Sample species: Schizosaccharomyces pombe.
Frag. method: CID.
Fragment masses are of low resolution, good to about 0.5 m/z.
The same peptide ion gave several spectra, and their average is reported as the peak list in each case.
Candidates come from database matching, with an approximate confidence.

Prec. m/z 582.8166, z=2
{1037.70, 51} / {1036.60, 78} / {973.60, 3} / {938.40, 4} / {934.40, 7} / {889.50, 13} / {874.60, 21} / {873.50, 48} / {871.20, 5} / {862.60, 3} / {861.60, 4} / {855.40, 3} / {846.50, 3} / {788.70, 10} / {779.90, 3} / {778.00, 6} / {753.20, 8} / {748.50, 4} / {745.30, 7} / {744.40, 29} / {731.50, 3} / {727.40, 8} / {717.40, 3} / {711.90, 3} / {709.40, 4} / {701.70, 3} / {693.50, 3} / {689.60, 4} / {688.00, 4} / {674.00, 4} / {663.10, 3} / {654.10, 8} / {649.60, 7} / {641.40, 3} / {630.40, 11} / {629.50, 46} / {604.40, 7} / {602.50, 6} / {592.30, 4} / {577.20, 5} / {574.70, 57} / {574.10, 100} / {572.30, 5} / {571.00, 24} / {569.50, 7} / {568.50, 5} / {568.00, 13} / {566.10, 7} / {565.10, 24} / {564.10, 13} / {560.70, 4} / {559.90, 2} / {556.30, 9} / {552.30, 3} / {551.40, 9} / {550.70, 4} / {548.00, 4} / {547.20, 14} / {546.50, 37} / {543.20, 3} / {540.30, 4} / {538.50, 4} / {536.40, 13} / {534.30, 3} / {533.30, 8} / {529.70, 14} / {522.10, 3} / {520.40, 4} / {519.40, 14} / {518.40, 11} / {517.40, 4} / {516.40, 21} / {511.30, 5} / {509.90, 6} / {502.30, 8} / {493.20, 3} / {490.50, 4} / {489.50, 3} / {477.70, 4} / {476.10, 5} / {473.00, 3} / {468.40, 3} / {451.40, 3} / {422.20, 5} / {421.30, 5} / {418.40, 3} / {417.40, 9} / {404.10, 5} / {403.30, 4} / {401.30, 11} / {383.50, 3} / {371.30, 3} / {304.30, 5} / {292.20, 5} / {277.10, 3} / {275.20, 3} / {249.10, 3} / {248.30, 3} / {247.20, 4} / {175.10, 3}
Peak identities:
mz,ion
175.10,y1 +R
304.30,y2 +E
417.40,y3 +L
516.40,y4 +V
629.50,y5 +I
744.40,y6 +D
873.50,y7 +E
1036.60,y8 +Y
292.20,b2 +KY
421.30,b3 +E
536.40,b4 +D
748.50,b6 +IV
861.60,b7 +L
275.20,b2-17
403.30,b3-18
731.50,b6-17
973.60,b8-17
574.10,parent-18(2+)
574.70,parent-17(2+)
418.40,y3 isotope
517.40,y4 isotope
630.40,y5 isotope
745.30,y6 isotope
874.60,y7 isotope
1037.70,y8 isotope
Ranking:
1. KYEDIVLER - near certain, 99%
PTMs: none; Calculated mass: 1163.6186 Da; Organism: Schizosaccharomyces pombe; Stretches of unproven order: none